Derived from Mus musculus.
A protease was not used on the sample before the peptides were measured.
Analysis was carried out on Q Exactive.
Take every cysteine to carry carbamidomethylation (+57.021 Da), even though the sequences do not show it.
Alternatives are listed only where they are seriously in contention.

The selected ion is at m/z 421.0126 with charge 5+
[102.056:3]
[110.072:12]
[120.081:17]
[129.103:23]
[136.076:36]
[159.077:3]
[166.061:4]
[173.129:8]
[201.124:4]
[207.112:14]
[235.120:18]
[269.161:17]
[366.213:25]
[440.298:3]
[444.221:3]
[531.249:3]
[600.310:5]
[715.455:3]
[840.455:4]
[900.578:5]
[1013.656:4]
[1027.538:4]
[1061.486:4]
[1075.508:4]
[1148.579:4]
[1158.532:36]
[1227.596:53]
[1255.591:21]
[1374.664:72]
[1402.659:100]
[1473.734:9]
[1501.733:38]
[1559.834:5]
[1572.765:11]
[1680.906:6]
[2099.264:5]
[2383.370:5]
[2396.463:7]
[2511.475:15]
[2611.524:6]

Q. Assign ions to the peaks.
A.
immonium E 102.06
immonium H 110.07
immonium F 120.08
immonium Y 136.08
internal PH 235.12
y2 269.16
y3 366.21
b8(2+) 531.25
y5 600.31
b8 1061.49
b9 1158.53
a10 1227.60
b10 1255.59
a11 1374.66
b11 1402.66
a12 1473.73
b12 1501.73
b13 1572.77

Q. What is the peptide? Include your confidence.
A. SRHEEHERPPFVAYPHL [99%]

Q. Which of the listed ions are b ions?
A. b8, b9, b10, b11, b12 and b13.

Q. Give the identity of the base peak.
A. The annotation at m/z 1402.659 is b11, which stands for the first 11 residues (SRHEEHERPPF), charge 1+.